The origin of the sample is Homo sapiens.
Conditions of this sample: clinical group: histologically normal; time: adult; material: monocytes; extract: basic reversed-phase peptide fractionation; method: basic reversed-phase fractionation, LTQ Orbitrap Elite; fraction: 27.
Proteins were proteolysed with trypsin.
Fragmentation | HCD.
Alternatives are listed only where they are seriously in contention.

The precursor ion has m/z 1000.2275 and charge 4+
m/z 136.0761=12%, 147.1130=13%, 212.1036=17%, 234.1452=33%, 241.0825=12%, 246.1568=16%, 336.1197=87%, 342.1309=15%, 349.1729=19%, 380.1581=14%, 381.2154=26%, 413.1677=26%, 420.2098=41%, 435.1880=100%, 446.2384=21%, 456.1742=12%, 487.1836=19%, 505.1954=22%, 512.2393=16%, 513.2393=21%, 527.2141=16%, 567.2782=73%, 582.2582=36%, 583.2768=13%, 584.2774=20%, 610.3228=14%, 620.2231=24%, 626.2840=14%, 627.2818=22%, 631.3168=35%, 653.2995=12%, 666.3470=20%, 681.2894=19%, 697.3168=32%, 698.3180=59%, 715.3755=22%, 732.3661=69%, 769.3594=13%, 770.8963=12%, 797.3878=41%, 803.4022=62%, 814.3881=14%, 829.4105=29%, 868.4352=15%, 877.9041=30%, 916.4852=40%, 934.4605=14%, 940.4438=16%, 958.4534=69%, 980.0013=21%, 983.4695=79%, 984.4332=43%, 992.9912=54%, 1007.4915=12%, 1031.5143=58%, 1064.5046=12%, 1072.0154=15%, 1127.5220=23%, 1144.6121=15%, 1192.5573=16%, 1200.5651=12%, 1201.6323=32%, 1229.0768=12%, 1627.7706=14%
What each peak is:
246.1568  y2
446.2384  y4
631.3168  y6
732.3661  y7
803.4022  y8
916.4852  y9
1031.5143  y10
1144.6121  y11
1201.6323  y12
770.8963  y15^2
1007.4915  b19^2
1072.0154  b20^2
1200.5651  b22^2
1229.0768  b23^2
983.4695  y19-18^2
241.0825  b2-17
1127.5220  b11-17
877.9041  b17-17^2
934.4605  b18-17^2
413.1677  internal-EGPE
ID: QEGPEHKPGPSEPSSVQLEEQEGPNQGLDLATGQAEAR with an M+1 precursor [90%]
Mods: none
Monoisotopic mass: 3995.8733 Da
Intensity explained: 33%
Precursor neutral mass: 3996.881 Da (M+1 peak)
Residues whose order the peaks leave open: Q1-E19, Q21-E22, P24-Q26, G33-Q34, A35-E36, A37-R38